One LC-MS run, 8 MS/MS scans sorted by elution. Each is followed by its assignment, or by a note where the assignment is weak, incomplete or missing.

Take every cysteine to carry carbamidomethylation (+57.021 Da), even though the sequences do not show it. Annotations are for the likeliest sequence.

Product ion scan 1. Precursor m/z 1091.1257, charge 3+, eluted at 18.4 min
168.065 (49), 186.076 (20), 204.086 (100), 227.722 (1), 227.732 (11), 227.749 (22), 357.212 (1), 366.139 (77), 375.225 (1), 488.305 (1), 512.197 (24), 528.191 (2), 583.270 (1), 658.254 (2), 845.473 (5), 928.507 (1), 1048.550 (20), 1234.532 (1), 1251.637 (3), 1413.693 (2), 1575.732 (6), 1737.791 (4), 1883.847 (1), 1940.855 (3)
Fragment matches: 375.225 (y3 +EVK) | 488.305 (y4 +I) | 357.212 (y3-H2O) | 583.270 (b6-NH3) | 168.065 (HexNAc-2H2O) | 186.076 (HexNAc-H2O) | 204.086 (HexNAc) | 366.139 (HexHexNAc) | 512.197 (HexHexNAcFuc) | 528.191 (Hex2HexNAc) | 845.473 (Y0) | 1048.550 (Y1) | 1251.637 (Y2) | 1413.693 (Y3) | 1575.732 (Y4) | 1737.791 (Y5)
Proposed sequence: ANATIEVK, glycosylated (about 2426 Da of glycan, composition uncertain)
P(correct): 0.90
Other contenders: n/a

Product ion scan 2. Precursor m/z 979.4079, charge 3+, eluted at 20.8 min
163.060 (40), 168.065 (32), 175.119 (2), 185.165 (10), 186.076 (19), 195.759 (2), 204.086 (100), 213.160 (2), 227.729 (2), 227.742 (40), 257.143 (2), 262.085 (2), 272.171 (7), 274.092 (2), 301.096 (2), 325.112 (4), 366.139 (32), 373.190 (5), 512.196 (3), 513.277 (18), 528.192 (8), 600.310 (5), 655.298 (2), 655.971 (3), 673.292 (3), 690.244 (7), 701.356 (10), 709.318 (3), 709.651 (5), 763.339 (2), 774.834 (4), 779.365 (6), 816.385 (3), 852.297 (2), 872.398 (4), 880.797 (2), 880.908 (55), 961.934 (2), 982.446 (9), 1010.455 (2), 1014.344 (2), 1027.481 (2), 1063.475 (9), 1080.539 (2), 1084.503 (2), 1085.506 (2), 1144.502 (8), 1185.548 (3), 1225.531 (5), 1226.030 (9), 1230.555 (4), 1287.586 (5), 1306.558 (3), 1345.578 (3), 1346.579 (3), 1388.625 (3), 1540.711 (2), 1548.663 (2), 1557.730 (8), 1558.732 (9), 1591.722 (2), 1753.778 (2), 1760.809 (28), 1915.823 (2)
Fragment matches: 175.119 (y1 +R) | 272.171 (y2 +P) | 513.277 (y5 +PGS) | 257.143 (y5(2+)) | 600.310 (y6 +S) | 701.356 (y7 +T) | 816.385 (y8 +D) | 1027.481 (y10 +PN) | 1084.503 (y11 +G) | 1185.548 (y12 +T) | 1345.578 (y13 +C) | 673.292 (y13(2+)) | 213.160 (b2 +VI) | 373.190 (b3 +C) | 1010.455 (y10-NH3) | 185.165 (a2) | 168.065 (HexNAc-2H2O) | 186.076 (HexNAc-H2O) | 204.086 (HexNAc) | 366.139 (HexHexNAc) | 528.192 (Hex2HexNAc) | 655.298 (Y2(3+)) | 709.318 (Y3(3+)) | 763.339 (Y4(3+)) | 779.365 (Y0(2+)) | 880.908 (Y1(2+)) | 982.446 (Y2(2+)) | 1063.475 (Y3(2+)) | 1144.502 (Y4(2+)) | 1225.531 (Y5(2+)) | 1557.730 (Y0) | 1760.809 (Y1) | 262.085 (int CT) | 709.651 (Y3(3+)+i) | 1085.506 (y11+i) | 1226.030 (Y5(2+)+i) | 1346.579 (y13+i) | 1558.732 (Y0+i)
Proposed sequence: VICTGPNDTSPGSPR, glycosylated (about 1378 Da of glycan, composition uncertain)
P(correct): 0.90
Other contenders: n/a

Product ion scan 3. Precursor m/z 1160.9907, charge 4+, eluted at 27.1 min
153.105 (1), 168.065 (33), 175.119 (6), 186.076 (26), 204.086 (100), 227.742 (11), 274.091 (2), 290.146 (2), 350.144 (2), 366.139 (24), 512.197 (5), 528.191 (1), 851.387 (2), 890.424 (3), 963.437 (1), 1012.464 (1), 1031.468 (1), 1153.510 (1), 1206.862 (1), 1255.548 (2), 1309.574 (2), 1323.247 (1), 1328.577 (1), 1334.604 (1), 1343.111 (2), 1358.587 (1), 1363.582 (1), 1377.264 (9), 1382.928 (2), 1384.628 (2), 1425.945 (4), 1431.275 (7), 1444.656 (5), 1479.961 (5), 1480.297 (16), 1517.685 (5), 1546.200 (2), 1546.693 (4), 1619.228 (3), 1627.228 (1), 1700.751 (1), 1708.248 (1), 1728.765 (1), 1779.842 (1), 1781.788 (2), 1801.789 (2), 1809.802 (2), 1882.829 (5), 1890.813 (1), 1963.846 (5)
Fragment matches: none
Proposed sequence: no reliable match

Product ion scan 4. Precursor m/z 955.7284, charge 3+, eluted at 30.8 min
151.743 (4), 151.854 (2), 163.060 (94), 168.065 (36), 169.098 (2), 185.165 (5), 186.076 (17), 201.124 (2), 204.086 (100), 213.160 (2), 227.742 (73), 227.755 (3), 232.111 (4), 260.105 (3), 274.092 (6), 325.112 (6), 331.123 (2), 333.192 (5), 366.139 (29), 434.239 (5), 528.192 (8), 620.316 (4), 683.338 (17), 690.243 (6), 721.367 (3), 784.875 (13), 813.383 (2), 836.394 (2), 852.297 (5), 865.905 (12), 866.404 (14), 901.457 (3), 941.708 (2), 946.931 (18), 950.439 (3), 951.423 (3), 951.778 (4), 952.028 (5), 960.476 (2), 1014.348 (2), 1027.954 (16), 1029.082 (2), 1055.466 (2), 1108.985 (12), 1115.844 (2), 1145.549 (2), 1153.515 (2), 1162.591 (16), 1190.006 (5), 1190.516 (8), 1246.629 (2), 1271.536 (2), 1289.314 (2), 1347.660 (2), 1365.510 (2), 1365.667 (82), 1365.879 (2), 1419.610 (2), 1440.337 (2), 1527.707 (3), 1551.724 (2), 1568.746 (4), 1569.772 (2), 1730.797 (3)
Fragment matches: 333.192 (y2 +WK) | 434.239 (y3 +T) | 620.316 (y4 +W) | 721.367 (y5 +T) | 836.394 (y6 +D) | 950.439 (y7 +N) | 213.160 (b2 +VI) | 813.383 (b7-NH3) | 185.165 (a2) | 168.065 (HexNAc-2H2O) | 186.076 (HexNAc-H2O) | 204.086 (HexNAc) | 366.139 (HexHexNAc) | 528.192 (Hex2HexNAc) | 683.338 (Y1(2+)) | 784.875 (Y2(2+)) | 865.905 (Y3(2+)) | 946.931 (Y4(2+)) | 1027.954 (Y5(2+)) | 1162.591 (Y0) | 1365.667 (Y1) | 1568.746 (Y2) | 1730.797 (Y3) | 331.123 (int NDT) | 866.404 (Y3(2+)+i)
Proposed sequence: VIN[+1702.5813]DTWTWK
P(correct): 0.90
Other contenders: n/a
PTMs: an N-glycan of composition HexNAc2Hex8 on N3

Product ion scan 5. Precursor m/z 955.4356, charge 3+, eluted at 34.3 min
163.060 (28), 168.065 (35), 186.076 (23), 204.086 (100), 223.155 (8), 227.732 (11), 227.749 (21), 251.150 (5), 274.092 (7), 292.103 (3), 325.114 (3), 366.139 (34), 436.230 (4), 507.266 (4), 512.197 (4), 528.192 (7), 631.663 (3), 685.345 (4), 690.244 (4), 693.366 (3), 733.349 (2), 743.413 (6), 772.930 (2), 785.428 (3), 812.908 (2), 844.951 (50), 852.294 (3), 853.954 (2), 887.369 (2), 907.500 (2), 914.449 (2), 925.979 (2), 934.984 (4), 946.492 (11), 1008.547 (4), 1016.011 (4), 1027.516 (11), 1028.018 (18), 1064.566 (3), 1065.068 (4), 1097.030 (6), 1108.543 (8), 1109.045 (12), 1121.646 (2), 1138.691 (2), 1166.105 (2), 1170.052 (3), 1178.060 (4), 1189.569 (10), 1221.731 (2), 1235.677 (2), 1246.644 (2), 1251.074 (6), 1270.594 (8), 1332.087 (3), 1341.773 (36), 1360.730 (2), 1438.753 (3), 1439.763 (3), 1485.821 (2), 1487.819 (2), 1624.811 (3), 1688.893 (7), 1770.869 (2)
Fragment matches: 436.230 (y4) | 507.266 (y5 +A) | 693.366 (y7 +SV) | 907.500 (y9 +TL) | 1008.547 (y10 +T) | 1235.677 (y12 +NL) | 251.150 (b2 +HI) | 223.155 (a2) | 168.065 (HexNAc-2H2O) | 186.076 (HexNAc-H2O) | 204.086 (HexNAc) | 366.139 (HexHexNAc) | 528.192 (Hex2HexNAc) | 685.345 (Y3(3+)) | 743.413 (Y0(2+)) | 844.951 (Y1(2+)) | 946.492 (Y2(2+)) | 1027.516 (Y3(2+)) | 1108.543 (Y4(2+)) | 1189.569 (Y5(2+)) | 1485.821 (Y0) | 1688.893 (Y1) | 1028.018 (Y3(2+)+i) | 1109.045 (Y4(2+)+i)
Proposed sequence: HINLTTLSVAGGFR plus an N-glycan near 1378 Da; its composition is open
P(correct): 0.90
Other contenders: n/a

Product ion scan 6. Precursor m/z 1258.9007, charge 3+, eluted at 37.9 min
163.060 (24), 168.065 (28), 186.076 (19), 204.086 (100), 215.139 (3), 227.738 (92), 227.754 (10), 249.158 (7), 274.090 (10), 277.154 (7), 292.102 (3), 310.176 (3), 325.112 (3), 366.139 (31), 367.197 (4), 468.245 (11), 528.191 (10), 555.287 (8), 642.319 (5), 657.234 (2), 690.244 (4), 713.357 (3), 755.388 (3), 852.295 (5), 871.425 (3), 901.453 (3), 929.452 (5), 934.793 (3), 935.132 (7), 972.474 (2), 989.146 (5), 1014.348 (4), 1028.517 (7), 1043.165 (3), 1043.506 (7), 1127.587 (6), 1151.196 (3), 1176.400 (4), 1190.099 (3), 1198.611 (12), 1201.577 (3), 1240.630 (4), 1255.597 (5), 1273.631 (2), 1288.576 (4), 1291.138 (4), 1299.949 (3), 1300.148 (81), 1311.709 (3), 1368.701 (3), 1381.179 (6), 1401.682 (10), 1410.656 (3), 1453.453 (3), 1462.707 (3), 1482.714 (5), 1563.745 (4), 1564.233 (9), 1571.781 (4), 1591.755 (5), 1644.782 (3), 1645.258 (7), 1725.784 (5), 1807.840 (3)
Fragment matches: 310.176 (y2 +YK) | 367.197 (y3 +G) | 468.245 (y4 +T) | 755.388 (y7 +STV) | 1368.701 (y13) | 277.154 (b2 +YI) | 929.452 (b7) | 1028.517 (b8 +V) | 1127.587 (b9 +V) | 1311.709 (b11 +AL) | 555.287 (b9-H2O(2+)) | 249.158 (a2) | 901.453 (a7) | 168.065 (HexNAc-2H2O) | 186.076 (HexNAc-H2O) | 204.086 (HexNAc) | 366.139 (HexHexNAc) | 528.191 (Hex2HexNAc) | 934.793 (Y2(3+)) | 1300.148 (Y1(2+)) | 1401.682 (Y2(2+)) | 1482.714 (Y3(2+)) | 1563.745 (Y4(2+)) | 215.139 (int IT) | 935.132 (Y2(3+)+i)
Proposed sequence: YIITWDHVVALSNESTVTGYK carrying about 1378 Da of N-glycan of unsettled composition
P(correct): 0.90
Other contenders: n/a

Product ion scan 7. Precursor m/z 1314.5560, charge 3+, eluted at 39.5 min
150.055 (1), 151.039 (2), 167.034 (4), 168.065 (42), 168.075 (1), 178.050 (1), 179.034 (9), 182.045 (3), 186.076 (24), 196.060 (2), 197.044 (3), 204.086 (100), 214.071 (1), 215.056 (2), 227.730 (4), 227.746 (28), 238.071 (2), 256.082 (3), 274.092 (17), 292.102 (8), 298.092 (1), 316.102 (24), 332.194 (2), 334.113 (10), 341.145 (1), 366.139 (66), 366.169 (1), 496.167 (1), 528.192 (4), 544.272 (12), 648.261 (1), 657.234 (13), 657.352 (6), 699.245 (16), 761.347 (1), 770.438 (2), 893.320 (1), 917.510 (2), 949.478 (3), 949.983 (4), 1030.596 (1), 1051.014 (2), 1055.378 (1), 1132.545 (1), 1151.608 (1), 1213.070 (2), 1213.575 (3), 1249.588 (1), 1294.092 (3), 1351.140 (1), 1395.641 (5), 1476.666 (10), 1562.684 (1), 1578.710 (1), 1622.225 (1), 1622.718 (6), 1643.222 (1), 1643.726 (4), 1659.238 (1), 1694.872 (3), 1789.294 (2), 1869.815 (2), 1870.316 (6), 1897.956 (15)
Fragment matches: 332.194 (y3 +QGK) | 544.272 (y5 +PD) | 657.352 (y6 +L) | 770.438 (y7 +I) | 917.510 (y8 +F) | 1030.596 (y9 +L) | 1151.608 (b11) | 648.261 (b7-NH3) | 761.347 (b8-NH3) | 168.065 (HexNAc-2H2O) | 186.076 (HexNAc-H2O) | 204.086 (HexNAc) | 274.092 (NeuAc-H2O) | 292.102 (NeuAc) | 366.139 (HexHexNAc) | 528.192 (Hex2HexNAc) | 657.234 (HexHexNAcNeuAc) | 949.478 (Y1(2+)) | 1051.014 (Y2(2+)) | 1213.070 (Y4(2+)) | 1294.092 (Y5(2+)) | 1694.872 (Y0) | 1897.956 (Y1) | 341.145 (int PDQ) | 949.983 (Y1(2+)+i) | 1213.575 (Y4(2+)+i)
Proposed sequence: YTGNASALFILPDQGK, glycosylated (about 2246 Da of glycan, composition uncertain), taking the precursor as the M+1 isotope peak
P(correct): 0.90
Other contenders: n/a

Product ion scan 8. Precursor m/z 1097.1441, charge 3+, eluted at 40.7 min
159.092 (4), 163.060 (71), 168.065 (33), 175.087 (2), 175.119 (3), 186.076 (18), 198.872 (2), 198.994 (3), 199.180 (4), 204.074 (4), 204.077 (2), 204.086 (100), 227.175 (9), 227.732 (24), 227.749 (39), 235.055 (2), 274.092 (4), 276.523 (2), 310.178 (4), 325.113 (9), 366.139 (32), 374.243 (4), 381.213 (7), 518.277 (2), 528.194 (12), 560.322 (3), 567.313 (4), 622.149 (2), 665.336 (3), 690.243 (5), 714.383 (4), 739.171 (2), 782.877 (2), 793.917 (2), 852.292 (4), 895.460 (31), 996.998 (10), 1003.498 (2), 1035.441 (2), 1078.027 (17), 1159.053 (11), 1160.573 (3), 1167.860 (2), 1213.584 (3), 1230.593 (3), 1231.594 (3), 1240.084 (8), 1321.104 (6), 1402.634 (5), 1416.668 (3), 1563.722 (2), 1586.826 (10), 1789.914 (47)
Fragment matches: 310.178 (y2 +YK) | 381.213 (y3 +A) | 567.313 (y5 +SV) | 714.383 (y6 +F) | 227.175 (b2 +IL) | 374.243 (b3 +F) | 560.322 (b4 +W) | 1003.498 (b8-NH3) | 199.180 (a2) | 168.065 (HexNAc-2H2O) | 186.076 (HexNAc-H2O) | 204.086 (HexNAc) | 366.139 (HexHexNAc) | 528.194 (Hex2HexNAc) | 793.917 (Y0(2+)) | 895.460 (Y1(2+)) | 996.998 (Y2(2+)) | 1078.027 (Y3(2+)) | 1159.053 (Y4(2+)) | 1240.084 (Y5(2+)) | 1586.826 (Y0) | 1789.914 (Y1) | 518.277 (int LFWA) | 159.092 (imm(W))
Proposed sequence: ILFWAQN[+1702.5813]FSVAYK
P(correct): 0.90
Other contenders: n/a
PTMs: an N-glycan of composition HexNAc2Hex8 on N7

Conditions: Peptides were produced with trypsin as the protease. Fragmentation = HCD.